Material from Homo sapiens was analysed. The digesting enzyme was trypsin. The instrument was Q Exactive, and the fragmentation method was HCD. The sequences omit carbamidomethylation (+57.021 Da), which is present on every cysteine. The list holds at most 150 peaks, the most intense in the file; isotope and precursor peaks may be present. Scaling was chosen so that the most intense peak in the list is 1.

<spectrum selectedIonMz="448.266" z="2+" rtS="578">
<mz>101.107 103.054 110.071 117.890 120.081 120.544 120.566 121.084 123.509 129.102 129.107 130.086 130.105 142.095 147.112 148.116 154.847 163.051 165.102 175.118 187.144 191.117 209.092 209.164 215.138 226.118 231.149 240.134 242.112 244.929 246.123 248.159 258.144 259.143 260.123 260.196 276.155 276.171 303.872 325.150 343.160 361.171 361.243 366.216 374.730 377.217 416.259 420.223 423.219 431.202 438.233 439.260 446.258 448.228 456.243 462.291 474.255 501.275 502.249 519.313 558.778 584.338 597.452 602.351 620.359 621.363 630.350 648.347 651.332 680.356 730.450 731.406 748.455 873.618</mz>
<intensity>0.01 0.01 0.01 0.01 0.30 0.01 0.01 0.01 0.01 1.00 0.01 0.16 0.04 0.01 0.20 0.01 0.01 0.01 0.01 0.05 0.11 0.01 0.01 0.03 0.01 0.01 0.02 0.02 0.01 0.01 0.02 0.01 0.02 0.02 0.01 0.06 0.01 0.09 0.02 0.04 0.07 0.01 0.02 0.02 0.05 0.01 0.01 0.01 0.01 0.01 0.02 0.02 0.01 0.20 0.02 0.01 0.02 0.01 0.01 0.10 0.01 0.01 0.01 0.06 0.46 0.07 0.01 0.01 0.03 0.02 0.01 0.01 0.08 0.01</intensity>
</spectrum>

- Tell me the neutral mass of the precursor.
  Mass (neutral) 894.517 Da, computed as (m/z − 1.00728) × 2.

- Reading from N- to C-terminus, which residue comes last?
  K, that is, lysine.

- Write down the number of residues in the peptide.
  8 residues.

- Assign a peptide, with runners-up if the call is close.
  FKTGTTLK - 99%

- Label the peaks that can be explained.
  147.112: y_1, 260.196: y_2, 361.243: y_3, 462.291: y_4, 519.313: y_5, 620.359: y_6, 748.455: y_7, 374.730: y_7^2, 276.171: b_2, 377.217: b_3, 129.102: y_1-H2O, 130.086: y_1-NH3, 602.351: y_6-H2O, 730.450: y_7-H2O, 366.216: y_7-NH3^2, 259.143: b_2-NH3, 731.406: b_7-H2O, 439.260: precursor-H2O^2, 187.144: int(TL-CO), 215.138: int(TL), 242.112: int(TGT-H2O), 260.123: int(TGT), 361.171: int(TGTT), 101.107: imm(K), 120.081: imm(F), 121.084: imm(F) iso1, 130.105: y_1-H2O iso1, 148.116: y_1 iso1, 621.363: y_6 iso1

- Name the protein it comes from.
  C4b-binding protein alpha chain (C4BPA, P04003), residues 71 to 78.

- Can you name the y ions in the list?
  y1, y2, y3, y4, y5, y6 and y7.